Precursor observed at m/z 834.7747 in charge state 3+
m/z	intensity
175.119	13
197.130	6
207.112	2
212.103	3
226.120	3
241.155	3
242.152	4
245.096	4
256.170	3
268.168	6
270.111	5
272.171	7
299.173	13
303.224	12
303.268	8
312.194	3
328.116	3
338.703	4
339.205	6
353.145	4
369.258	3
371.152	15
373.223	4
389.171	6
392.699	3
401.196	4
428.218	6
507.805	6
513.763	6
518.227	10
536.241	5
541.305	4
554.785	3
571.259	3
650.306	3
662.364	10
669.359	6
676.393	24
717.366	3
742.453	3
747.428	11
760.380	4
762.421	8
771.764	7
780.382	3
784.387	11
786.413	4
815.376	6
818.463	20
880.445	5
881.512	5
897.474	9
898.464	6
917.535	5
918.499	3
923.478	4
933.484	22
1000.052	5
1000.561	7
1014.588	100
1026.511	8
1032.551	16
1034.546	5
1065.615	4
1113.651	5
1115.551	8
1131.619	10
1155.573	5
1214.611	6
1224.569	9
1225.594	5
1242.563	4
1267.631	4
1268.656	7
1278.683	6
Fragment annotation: 175.119 -> y1 | 197.130 -> int VP | 242.152 -> int IQ | 268.168 -> int PVA | 272.171 -> y2 | 299.173 -> b2 | 338.703 -> y6²⁺ | 339.205 -> int PVAA | 392.699 -> b6²⁺ | 428.218 -> b3 | 507.805 -> y10²⁺ | 513.763 -> b8²⁺ | 541.305 -> b4 | 669.359 -> b5 | 676.393 -> y6 | 747.428 -> y7 | 784.387 -> b6 | 818.463 -> y8 | 880.445 -> b7-NH3 | 897.474 -> b7 | 917.535 -> y9 | 1014.588 -> y10 | 1026.511 -> b8 | 1113.651 -> y11 | 1155.573 -> b9 | 1224.569 -> b10-H2O | 1242.563 -> b10
Peptide matches:
1. NK[+56.0262]EIQDLEESFVPVAAPLGHPR	tentative, 55%

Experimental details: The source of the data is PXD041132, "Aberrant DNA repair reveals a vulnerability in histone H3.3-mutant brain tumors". The origin of the sample is Homo sapiens. The sample: strain: U2OS; material: cells (histone gel bands from total extract). Protease for the digest: trypsin. The spectra come from Q Exactive HF, and fragmentation was by HCD.